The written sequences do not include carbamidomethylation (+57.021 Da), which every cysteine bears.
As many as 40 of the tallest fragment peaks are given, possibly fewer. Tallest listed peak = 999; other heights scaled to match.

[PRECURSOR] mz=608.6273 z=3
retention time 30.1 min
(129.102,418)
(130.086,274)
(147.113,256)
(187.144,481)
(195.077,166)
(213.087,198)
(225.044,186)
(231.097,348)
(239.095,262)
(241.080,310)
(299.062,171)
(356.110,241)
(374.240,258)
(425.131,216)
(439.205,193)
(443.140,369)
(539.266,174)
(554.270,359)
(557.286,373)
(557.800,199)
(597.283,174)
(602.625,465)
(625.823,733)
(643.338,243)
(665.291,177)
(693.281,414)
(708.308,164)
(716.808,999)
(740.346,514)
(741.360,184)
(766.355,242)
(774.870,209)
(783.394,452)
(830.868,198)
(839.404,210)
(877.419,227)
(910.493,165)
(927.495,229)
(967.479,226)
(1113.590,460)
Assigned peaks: 147.113 y1; 374.240 y3; 643.338 y6; 927.495 y8; 1113.590 y9; 557.286 y9++; 625.823 y10++; 783.394 y13++; 129.102 y1-H2O; 130.086 y1-NH3; 774.870 y13-NH3++; 839.404 y14-NH3++; 241.080 b2-H2O; 356.110 b3-H2O; 443.140 b4-H2O; 693.281 b6-H2O; 716.808 b12-H2O++; 766.355 b13-H2O++; 830.868 b14-NH3++; 231.097 a2; 602.625 parent-H2O+++
Proposed sequence: EEDSLHWQRPGDVQK, 99%
Mods: none
Elemental formula: C78H118N24O27
Theoretical neutral mass: 1822.8598 Da
Precursor mass error: +0.1 ppm
Explained intensity: 63%
Cleavages seen: 7 of 14
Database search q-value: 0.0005
Protein match: Pregnancy zone protein (Pzp, Q61838)
Protein positions: 1189-1203
Order not fixed by the main ion series: D3-L5, Q8-R9, P10-D12, V13-Q14

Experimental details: The sample under study is from Mus musculus. Conditions of this sample: material: plasma-derived exosomes; treatment: untreated. Peptides were generated by digestion with trypsin. Spectra from Q Exactive.